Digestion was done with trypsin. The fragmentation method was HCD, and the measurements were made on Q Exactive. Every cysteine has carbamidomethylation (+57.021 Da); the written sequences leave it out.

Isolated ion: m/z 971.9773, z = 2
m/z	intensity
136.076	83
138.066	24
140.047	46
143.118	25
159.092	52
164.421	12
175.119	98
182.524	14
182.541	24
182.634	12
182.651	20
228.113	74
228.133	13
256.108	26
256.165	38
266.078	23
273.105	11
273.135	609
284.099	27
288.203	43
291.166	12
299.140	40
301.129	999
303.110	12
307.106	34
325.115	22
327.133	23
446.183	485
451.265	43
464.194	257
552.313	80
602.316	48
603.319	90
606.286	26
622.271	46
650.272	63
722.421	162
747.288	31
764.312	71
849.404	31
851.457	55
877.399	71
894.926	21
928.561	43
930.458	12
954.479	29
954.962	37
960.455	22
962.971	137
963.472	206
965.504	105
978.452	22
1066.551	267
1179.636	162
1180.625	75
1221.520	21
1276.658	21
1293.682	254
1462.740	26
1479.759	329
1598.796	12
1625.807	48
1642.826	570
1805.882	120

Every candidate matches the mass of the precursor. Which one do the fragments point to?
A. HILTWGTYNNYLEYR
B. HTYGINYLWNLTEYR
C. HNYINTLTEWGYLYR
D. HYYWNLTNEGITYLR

Selected: D, HYYWNLTNEGITYLR.

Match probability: 99%
Annotation: 301.129 = b2, 273.135 = a2, 1642.826 = y13, 446.183 = b3-18, 1479.759 = y12, 1066.551 = y9, 464.194 = b3, 1293.682 = y11, 963.472 = p-17^2, 722.421 = y6, 1179.636 = y10, 962.971 = p-18^2, 1805.882 = y14, 965.504 = y8, 175.119 = y1, 136.076 = imm(Y), 552.313 = y4, 764.312 = b5, 877.399 = b6, 650.272 = b4, 851.457 = y7, 159.092 = imm(W), 1625.807 = y13-17, 451.265 = y3, 288.203 = y2, 299.140 = int(YY-28), 747.288 = b5-17, 849.404 = a6, 1462.740 = y12-17, 327.133 = int(YY), 978.452 = b7, 1221.520 = b9, 1276.658 = y11-17, 894.926 = y14-17^2, 228.133 = int(NL)